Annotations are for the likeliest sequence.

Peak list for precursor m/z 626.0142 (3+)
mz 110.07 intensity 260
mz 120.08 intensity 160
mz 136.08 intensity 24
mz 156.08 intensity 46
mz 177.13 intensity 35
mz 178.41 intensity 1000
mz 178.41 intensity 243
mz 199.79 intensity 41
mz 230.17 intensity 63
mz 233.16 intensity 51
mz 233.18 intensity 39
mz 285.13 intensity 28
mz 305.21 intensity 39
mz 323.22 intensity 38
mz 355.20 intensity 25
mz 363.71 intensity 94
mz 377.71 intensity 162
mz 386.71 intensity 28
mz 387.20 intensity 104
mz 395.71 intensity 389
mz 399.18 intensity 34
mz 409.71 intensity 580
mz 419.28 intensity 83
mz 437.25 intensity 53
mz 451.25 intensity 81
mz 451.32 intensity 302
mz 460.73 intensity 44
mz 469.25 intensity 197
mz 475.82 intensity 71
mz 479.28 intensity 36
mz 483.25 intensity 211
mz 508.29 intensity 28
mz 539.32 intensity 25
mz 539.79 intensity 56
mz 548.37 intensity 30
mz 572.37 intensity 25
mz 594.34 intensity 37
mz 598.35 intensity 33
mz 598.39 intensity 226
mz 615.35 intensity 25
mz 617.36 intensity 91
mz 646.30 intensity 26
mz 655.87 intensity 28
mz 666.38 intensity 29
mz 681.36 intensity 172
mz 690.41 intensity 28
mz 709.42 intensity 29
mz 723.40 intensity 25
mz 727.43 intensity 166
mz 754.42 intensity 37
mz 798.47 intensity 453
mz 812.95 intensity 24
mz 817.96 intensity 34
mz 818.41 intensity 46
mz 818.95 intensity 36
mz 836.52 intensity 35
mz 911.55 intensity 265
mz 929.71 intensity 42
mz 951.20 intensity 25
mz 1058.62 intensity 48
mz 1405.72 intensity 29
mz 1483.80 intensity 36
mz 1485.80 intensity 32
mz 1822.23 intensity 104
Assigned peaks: 451.32 is y1, 598.39 is y2, 727.43 is y3, 798.47 is y4, 911.55 is y5, 1058.62 is y6, 437.25 is y8 3+, 681.36 is b3, 818.41 is b4, 409.71 is b4 2+, 483.25 is b5 2+, 539.79 is b6 2+, 709.42 is y3-H2O, 539.32 is a2, 285.13 is int(HF), 399.18 is int(NHF), 110.07 is imm H, 120.08 is imm F, 305.21 is tag ion
Rank 1: [TMTpro]-M[Dioxidation]VNHFIAEFK[TMTpro], 90%
Molecular formula: C74[13C]14H136N16[15N]4O22S
Calculated mass: 1875.0210 Da
Precursor mass error: -0.1 ppm
Matched intensity: 46%
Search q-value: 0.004
From protein: Heat shock cognate 71 kDa protein (HSPA8, P11142)
Protein positions: 237-246
Organism: Homo sapiens
Order taken from the database: M1-V2

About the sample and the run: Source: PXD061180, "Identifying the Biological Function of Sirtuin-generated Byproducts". Species sampled: Homo sapiens. Experimental condition: strain: HCT116; material: cell lysate; extract: soluble fraction after 48-58 °C heat gradient; multiplexed treatments: water control, O-acetyl-ADP-ribose, ADP-ribose, nicotinamide, NAD, AMP (1 mM each). enzyme=trypsin. How were the spectra acquired? On Orbitrap Fusion Lumos, using HCD.